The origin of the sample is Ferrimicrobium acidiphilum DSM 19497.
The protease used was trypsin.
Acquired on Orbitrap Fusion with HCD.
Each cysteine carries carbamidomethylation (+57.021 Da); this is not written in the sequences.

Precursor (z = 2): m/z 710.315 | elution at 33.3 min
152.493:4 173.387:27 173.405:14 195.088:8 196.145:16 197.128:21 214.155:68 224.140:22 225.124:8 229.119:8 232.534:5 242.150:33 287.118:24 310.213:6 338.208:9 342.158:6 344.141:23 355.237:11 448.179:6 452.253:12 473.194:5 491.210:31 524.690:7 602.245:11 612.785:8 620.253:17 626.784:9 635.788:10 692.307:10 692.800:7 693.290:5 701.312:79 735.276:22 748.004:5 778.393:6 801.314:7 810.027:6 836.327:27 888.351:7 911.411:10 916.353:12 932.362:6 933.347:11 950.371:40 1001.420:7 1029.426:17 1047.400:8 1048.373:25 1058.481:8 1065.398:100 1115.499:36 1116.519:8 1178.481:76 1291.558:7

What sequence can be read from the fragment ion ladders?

The uncharged mass of the precursor at m/z 710.315 (2+) is 1418.615 Da.

y series, C-terminal residue first, counted from water plus a proton (19.018):
y2 287.118: +268.100 = possibly H + M (order not shown)
y3 344.141: +57.023 = G
y4 491.210: +147.069 = F
y5 620.253: +129.043 = E
y6 735.276: +115.023 = D
y7 836.327: +101.051 = T
y8 950.371: +114.044 = N
y9 1065.398: +115.027 = D
y10 1178.481: +113.083 = L/I
y11 1291.558: +113.077 = L/I
Spacing between the final y ion and MH+: 128.06 = Q

b series from the N-terminal end, starting value H+ (1.007):
b2 242.150: +241.143 = possibly L/I + Q (order not shown)
b3 355.237: +113.087 = L/I

These singly charged ions give only part of the sequence: QLLDNTDEFG<268.100>. Leu and Ile weigh the same, so both are written L.

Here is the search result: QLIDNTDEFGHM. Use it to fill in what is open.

268.100 = HM (calculated 268.099)
Its calculated mass is 1418.614 Da, and the precursor gives 1418.615.

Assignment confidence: 0.99
Fragment annotation:
int GH	195.088
a2	214.155
b2-H2O	224.140
b2-NH3	225.124
int ID	229.119
b2	242.150
y2	287.118
b3-NH3	338.208
int FGH	342.158
y3	344.141
b3	355.237
b4-H2O	452.253
y4	491.210
y9-NH3²⁺	524.690
y5-H2O	602.245
y5	620.253
b11-H2O²⁺	626.784
b11²⁺	635.788
parent-H2O²⁺	701.312
y6	735.276
y7	836.327
b8-H2O	911.411
y8-H2O	932.362
y8-NH3	933.347
y8	950.371
y9-H2O	1047.400
y9-NH3	1048.373
b9-H2O	1058.481
y9	1065.398
b10-H2O	1115.499
y10	1178.481
y11	1291.558